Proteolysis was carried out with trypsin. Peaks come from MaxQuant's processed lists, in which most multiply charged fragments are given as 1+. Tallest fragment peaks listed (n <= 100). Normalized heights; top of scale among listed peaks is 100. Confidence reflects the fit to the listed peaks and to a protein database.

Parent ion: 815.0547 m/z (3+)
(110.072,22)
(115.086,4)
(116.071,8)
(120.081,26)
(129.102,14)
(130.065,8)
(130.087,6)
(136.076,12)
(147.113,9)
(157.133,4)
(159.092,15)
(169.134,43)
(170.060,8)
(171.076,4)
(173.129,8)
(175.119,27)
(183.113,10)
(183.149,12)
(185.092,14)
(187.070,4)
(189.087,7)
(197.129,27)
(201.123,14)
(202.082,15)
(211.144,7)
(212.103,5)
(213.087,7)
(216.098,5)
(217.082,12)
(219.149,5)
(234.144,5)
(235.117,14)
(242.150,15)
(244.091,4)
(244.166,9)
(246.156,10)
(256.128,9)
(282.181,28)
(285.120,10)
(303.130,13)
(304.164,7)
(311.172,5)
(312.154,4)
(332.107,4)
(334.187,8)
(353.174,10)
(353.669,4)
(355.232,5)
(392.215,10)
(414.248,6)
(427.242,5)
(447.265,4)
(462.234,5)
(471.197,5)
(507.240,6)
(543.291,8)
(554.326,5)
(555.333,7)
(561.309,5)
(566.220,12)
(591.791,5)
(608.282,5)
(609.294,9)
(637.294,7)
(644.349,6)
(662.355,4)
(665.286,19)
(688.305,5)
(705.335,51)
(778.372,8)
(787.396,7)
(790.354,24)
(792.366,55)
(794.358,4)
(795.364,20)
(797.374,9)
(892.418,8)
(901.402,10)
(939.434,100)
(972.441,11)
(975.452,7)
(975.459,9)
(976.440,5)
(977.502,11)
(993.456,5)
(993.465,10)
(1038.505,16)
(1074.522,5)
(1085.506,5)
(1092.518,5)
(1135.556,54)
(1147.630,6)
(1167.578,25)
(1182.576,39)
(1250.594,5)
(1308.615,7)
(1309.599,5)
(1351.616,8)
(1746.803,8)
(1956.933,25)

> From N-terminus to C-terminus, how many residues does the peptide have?
Residue count: 22.

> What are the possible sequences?
SEDPHVLNTVTDPVFSPSC[Carbamidomethyl]SVR
Match confidence: 99%

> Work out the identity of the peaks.
y1 (175.119) | y5 (608.282) | y6 (705.335) | y6 2+ (353.174) | y7 (792.366) | y8 (939.434) | y9 (1038.505) | y10 (1135.556) | y11 (1250.594) | b2 (217.082) | b3 (332.107) | b5 (566.220) | b6 (665.286) | b7 (778.372) | b8 (892.418) | b9 (993.465) | b12 (1308.615) | y6-NH3 (688.305) | b9-H2O (975.452) | b9-NH3 (976.440) | b10-H2O (1074.522) | a2 (189.087) | a6 (637.294) | internal PV-CO (169.134) | internal TV-CO (173.129) | internal TV-H2O (183.113) | internal SP (185.092) | internal PV (197.129) | internal TV (201.123) | internal DP (213.087) | internal NT (216.098) | internal PH (235.117) | internal DPV (312.154) | internal PHV (334.187) | imm. H (110.072) | imm. F (120.081)